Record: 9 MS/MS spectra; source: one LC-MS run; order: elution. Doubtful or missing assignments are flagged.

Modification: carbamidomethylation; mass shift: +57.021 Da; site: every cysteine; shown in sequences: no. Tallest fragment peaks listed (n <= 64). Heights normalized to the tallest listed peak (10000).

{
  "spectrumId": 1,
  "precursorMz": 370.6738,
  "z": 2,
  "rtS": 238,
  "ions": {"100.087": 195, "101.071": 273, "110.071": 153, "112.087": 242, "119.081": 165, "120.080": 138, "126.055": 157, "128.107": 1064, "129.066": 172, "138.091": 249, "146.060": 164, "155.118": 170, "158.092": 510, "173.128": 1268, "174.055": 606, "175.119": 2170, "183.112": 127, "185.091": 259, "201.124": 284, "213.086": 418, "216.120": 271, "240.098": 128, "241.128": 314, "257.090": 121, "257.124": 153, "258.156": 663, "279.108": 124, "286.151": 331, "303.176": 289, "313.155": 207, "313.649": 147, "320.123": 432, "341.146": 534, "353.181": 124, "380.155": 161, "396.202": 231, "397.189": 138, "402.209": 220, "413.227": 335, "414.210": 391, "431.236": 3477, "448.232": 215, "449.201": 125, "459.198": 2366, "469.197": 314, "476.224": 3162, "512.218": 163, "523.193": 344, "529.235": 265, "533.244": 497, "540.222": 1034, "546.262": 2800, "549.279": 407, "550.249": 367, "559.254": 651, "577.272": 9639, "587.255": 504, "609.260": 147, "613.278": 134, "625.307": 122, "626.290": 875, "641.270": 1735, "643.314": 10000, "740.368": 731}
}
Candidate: no peptide assigned
Precursor neutral mass: 739.333 Da

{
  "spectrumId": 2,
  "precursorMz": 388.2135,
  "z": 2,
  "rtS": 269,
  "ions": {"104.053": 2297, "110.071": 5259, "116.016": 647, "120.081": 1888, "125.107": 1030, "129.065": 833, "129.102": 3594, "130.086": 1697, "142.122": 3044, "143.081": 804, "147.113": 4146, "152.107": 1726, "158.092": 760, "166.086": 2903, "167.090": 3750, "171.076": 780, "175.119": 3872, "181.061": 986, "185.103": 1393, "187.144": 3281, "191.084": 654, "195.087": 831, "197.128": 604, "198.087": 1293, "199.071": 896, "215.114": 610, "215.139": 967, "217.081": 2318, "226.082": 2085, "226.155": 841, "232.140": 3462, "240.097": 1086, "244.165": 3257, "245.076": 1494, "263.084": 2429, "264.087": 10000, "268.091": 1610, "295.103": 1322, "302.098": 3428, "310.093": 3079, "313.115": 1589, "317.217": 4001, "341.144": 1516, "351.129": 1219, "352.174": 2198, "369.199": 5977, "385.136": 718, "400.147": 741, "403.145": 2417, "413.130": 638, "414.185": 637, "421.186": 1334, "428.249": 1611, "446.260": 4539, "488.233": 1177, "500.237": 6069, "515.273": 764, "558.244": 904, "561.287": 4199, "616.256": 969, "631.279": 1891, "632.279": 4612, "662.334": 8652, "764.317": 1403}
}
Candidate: LTDEGLK
Chance of being right: 98%
Modified residues: none | Theoretical neutral mass: 774.4123 Da | Mass error: +0.1 ppm | Matched intensity: 29% | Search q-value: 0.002 | Precursor neutral mass: 774.412 Da | Stretches of unproven order: G5-L6
Identified fragments:
- 129.102: y1-H2O
- 130.086: y1-NH3
- 147.113: y1
- 187.144: a2
- 197.128: b2-H2O
- 215.139: b2
- 302.098: internal DEG
- 317.217: y3
- 403.145: internal TDEG
- 428.249: y4-H2O
- 446.260: y4
- 561.287: y5
- 662.334: y6

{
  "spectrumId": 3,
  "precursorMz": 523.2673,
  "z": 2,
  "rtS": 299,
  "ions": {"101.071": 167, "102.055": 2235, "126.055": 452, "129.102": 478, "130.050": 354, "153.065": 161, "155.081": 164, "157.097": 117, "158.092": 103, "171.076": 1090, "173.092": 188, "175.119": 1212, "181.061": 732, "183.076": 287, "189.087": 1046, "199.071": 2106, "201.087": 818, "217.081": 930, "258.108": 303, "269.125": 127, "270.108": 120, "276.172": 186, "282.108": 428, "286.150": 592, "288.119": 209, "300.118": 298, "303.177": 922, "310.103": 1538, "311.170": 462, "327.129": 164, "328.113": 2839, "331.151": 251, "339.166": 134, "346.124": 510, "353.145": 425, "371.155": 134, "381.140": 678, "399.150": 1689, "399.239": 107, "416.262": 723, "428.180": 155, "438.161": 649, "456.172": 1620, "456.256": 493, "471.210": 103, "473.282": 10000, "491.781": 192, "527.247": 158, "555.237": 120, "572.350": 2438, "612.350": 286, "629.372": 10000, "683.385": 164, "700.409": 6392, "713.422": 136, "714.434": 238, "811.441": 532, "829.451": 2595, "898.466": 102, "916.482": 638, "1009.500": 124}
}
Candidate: ESEAGVGLQR
Chance of being right: 99%
Modified residues: none | Theoretical neutral mass: 1044.5200 Da | Mass error: +0.1 ppm | Matched intensity: 85% | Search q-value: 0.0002 | Precursor neutral mass: 1044.520 Da | Stretches of unproven order: none
Identified fragments:
- 101.071: immonium Q
- 102.055: a1
- 129.102: internal GV-CO
- 157.097: internal GV
- 158.092: y1-NH3
- 173.092: internal EA-CO
- 175.119: y1
- 183.076: internal EA-H2O
- 189.087: a2
- 199.071: b2-H2O
- 201.087: internal EA
- 217.081: b2
- 258.108: internal EAG
- 270.108: internal SEA-H2O
- 286.150: y2-NH3
- 288.119: internal SEA
- 303.177: y2
- 328.113: b3-H2O
- 346.124: b3
- 399.150: b4-H2O
- 399.239: y3-NH3
- 416.262: y3
- 456.172: b5-H2O
- 456.256: y4-NH3
- 473.282: y4
- 555.237: b6-H2O
- 572.350: y5
- 612.350: y6-NH3
- 629.372: y6
- 683.385: y7-NH3
- 700.409: y7
- 811.441: y8-H2O
- 829.451: y8
- 898.466: y9-H2O
- 916.482: y9

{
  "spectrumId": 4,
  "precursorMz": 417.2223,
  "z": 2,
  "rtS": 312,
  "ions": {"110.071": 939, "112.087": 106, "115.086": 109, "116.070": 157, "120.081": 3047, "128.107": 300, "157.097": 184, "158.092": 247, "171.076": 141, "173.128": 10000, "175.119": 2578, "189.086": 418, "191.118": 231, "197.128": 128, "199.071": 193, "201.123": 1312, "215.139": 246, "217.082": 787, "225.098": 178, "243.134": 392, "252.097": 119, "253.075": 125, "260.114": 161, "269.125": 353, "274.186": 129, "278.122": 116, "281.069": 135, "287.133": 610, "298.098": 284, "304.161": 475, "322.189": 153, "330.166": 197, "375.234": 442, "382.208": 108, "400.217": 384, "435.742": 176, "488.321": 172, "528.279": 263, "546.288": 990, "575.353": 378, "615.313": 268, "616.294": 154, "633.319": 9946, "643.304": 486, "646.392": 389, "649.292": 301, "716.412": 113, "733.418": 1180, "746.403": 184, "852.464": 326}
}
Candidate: SLSEIER
Chance of being right: 80%
Could also be: SLSELER (confidence 10%)
The I/L forms fit the peaks equally well.
Precursor neutral mass: 832.430 Da
Identified fragments, taking the likeliest candidate:
- 112.087: immonium R-NH3
- 158.092: y1-NH3
- 173.128: a2
- 175.119: y1
- 189.086: internal SE-CO
- 199.071: internal SE-H2O
- 201.123: b2
- 215.139: internal EI-CO
- 217.082: internal SE
- 243.134: internal EI
- 287.133: y2-NH3
- 304.161: y2
- 330.166: internal LSE
- 400.217: y3-NH3
- 528.279: y4-H2O
- 546.288: y4
- 615.313: y5-H2O
- 616.294: y5-NH3
- 633.319: y5
- 746.403: y6

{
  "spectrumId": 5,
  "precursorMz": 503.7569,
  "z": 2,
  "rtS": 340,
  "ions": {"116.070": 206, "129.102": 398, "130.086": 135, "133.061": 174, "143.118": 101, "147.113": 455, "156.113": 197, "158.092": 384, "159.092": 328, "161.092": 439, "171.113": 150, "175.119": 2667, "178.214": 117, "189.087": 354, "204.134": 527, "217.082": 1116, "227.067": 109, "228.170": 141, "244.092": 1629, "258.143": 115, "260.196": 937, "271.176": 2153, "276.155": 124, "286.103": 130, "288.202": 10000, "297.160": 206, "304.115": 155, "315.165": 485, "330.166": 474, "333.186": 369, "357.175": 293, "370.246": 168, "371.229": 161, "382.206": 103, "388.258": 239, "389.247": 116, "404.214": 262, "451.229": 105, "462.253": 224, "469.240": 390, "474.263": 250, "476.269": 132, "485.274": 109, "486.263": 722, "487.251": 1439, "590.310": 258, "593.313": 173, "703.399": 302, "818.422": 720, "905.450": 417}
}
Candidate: TSDLNSLEK
Chance of being right: 90%
Modified residues: none | Theoretical neutral mass: 1005.4979 Da | Mass error: +1.4 ppm | Matched intensity: 14% | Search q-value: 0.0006 | Precursor neutral mass: 1005.499 Da | Stretches of unproven order: none
Identified fragments:
- 129.102: y1-H2O
- 130.086: y1-NH3
- 147.113: y1
- 161.092: a2
- 189.087: b2
- 258.143: y2-H2O
- 276.155: y2
- 286.103: b3-H2O
- 304.115: b3
- 371.229: y3-H2O
- 389.247: y3
- 476.269: y4
- 590.310: y5
- 703.399: y6
- 818.422: y7
- 905.450: y8

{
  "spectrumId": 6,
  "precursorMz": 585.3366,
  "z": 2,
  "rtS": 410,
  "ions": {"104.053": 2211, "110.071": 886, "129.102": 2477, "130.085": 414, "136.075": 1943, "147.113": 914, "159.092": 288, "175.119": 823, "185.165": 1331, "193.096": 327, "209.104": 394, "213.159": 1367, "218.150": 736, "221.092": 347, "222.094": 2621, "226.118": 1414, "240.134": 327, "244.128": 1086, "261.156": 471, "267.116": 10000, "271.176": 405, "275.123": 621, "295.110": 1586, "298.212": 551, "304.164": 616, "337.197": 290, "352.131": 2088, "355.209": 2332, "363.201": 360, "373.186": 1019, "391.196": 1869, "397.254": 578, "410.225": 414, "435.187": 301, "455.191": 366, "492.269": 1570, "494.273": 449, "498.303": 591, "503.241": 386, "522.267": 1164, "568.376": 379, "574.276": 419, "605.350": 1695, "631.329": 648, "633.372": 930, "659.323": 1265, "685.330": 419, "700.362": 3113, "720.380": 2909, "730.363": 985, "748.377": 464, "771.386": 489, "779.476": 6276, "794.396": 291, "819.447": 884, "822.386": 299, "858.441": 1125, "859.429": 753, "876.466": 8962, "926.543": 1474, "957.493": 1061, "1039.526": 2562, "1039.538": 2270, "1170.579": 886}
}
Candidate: DKFPAITHLK
Chance of being right: 99%
Modified residues: none | Theoretical neutral mass: 1168.6604 Da | Mass error: -1.5 ppm | Matched intensity: 22% | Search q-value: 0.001 | Precursor neutral mass: 1168.659 Da | Stretches of unproven order: D1-K2, P4-I6, H8-L9
Identified fragments:
- 110.071: immonium H
- 129.102: y1-H2O
- 130.085: y1-NH3
- 147.113: y1
- 226.118: b2-H2O
- 244.128: b2
- 363.201: a3
- 373.186: b3-H2O
- 391.196: b3
- 397.254: y3
- 498.303: y4
- 779.476: y7
- 926.543: y8

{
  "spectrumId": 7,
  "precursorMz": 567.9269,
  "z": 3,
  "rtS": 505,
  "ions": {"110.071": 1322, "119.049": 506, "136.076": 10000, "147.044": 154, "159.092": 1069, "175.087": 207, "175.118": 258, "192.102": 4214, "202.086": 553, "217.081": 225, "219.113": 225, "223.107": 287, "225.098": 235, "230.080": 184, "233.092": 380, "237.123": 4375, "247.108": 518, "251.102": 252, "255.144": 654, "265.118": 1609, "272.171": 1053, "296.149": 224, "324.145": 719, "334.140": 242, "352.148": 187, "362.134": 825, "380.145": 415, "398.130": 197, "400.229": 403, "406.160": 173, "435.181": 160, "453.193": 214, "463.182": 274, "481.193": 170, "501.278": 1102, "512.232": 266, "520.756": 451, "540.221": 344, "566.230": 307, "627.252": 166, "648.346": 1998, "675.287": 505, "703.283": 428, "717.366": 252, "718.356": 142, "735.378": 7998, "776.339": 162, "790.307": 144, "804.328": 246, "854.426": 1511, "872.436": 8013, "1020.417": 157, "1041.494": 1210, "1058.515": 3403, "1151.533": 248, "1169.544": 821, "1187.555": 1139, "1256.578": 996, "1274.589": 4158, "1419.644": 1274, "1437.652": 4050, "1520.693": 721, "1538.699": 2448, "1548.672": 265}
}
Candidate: YTYSEWHSFTQPR
Chance of being right: 99%
Modified residues: none | Theoretical neutral mass: 1700.7583 Da | Mass error: +0.3 ppm | Matched intensity: 87% | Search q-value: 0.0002 | Precursor neutral mass: 1700.759 Da | Stretches of unproven order: none
Identified fragments:
- 110.071: immonium H
- 136.076: immonium Y
- 159.092: immonium W
- 175.118: y1
- 217.081: internal SE
- 223.107: internal YS-CO
- 225.098: internal HS
- 233.092: internal YS-H2O
- 237.123: a2
- 247.108: b2-H2O
- 251.102: internal YS
- 255.144: y2-NH3
- 265.118: b2
- 272.171: y2
- 296.149: internal WH-CO
- 324.145: internal WH
- 334.140: internal TYS-H2O
- 352.148: internal TYS
- 362.134: internal YSE-H2O
- 380.145: internal YSE
- 400.229: y3
- 481.193: internal TYSE
- 501.278: y4
- 520.756: y8-H2O 2+
- 540.221: internal SEWH
- 648.346: y5
- 717.366: y6-H2O
- 718.356: y6-NH3
- 735.378: y6
- 854.426: y7-H2O
- 872.436: y7
- 1041.494: y8-NH3
- 1058.515: y8
- 1169.544: y9-H2O
- 1187.555: y9
- 1256.578: y10-H2O
- 1274.589: y10
- 1419.644: y11-H2O
- 1437.652: y11
- 1520.693: y12-H2O
- 1538.699: y12

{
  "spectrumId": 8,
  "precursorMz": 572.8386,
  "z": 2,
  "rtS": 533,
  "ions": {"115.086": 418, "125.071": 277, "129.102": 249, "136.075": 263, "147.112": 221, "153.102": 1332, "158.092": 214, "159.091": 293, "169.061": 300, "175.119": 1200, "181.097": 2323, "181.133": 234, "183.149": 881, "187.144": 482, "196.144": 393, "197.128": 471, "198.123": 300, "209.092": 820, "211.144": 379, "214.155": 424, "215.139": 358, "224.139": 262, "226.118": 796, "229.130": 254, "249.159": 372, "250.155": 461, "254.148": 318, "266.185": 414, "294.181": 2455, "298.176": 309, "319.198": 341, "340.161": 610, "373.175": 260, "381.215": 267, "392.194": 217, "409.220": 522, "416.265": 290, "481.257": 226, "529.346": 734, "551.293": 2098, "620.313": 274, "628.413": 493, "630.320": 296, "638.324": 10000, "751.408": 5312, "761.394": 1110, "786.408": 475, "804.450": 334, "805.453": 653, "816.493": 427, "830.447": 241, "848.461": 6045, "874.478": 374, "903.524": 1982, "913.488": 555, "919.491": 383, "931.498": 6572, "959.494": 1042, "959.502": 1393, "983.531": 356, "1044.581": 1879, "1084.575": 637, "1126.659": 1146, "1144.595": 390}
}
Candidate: QLSSTVLLQR
Chance of being right: 90%
Modified residues: none | Theoretical neutral mass: 1143.6612 Da | Mass error: +1.3 ppm | Matched intensity: 9% | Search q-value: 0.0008 | Precursor neutral mass: 1143.663 Da | Stretches of unproven order: Q1-L2, S4-T5, L8-Q9
Identified fragments:
- 158.092: y1-NH3
- 175.119: y1
- 214.155: a2
- 224.139: b2-H2O
- 416.265: y3
- 529.346: y4
- 628.413: y5
- 816.493: y7
- 903.524: y8

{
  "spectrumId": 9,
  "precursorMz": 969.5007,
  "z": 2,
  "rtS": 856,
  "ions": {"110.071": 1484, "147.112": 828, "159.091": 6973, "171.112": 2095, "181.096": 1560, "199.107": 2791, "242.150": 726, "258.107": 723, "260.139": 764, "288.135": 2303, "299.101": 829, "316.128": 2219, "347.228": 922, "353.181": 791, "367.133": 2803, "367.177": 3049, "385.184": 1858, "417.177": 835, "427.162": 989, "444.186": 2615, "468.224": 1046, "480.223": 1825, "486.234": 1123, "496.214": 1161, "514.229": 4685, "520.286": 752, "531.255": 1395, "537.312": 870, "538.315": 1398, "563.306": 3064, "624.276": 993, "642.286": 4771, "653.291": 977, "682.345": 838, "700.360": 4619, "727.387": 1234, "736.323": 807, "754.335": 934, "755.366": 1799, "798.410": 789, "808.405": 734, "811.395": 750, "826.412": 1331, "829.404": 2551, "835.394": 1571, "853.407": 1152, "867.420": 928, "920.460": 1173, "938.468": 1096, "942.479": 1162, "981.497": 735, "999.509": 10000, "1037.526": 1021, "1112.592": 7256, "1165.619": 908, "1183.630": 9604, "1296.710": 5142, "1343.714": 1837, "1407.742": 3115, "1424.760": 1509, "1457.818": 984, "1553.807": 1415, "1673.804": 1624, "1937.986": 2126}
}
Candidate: no reliable match
Precursor neutral mass: 1936.987 Da

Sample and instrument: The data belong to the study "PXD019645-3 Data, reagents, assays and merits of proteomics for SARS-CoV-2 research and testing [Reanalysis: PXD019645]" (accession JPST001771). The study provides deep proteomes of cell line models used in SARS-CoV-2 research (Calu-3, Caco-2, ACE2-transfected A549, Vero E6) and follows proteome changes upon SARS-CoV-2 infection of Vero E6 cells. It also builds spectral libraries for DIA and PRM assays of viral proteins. Recorded for this sample: material: cells. The proteins underwent trypsin digestion. Instrument used: Orbitrap Fusion Lumos.